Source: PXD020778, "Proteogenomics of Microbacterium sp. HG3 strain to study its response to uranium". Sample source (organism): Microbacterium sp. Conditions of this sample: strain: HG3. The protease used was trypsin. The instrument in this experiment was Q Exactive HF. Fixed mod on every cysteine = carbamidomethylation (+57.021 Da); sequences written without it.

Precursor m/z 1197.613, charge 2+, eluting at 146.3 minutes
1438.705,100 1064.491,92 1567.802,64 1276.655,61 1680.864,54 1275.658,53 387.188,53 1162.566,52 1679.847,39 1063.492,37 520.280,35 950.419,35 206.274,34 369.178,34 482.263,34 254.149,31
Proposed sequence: GTLDLSQLQYLVLDEADEMLK
Match probability: 90%
PTMs: none | Chemical formula: C105H172N24O37S | Calculated monoisotopic mass: 2393.2036 Da | Share of listed intensity explained: 76% | Backbone bonds with an ion: 8 of 20 | Order not fixed by the main ion series: G1-D4, L5-Q7, L8-Q9, D14-D17, E18-K21
Assigned peaks:
1438.705,100(y12+) 1064.491,92(n/a) 1567.802,64(n/a) 1276.655,61(y11+ isotope) 1680.864,54(y14+ isotope) 1275.658,53(y11+) 387.188,53(b4+) 1162.566,52(y10+) 1679.847,39(y14+) 1063.492,37(y9+) 520.280,35(y4+) 950.419,35(y8+) 206.274,34(n/a) 369.178,34(b4-H2O+) 482.263,34(b5-H2O+) 254.149,31(b3-H2O+)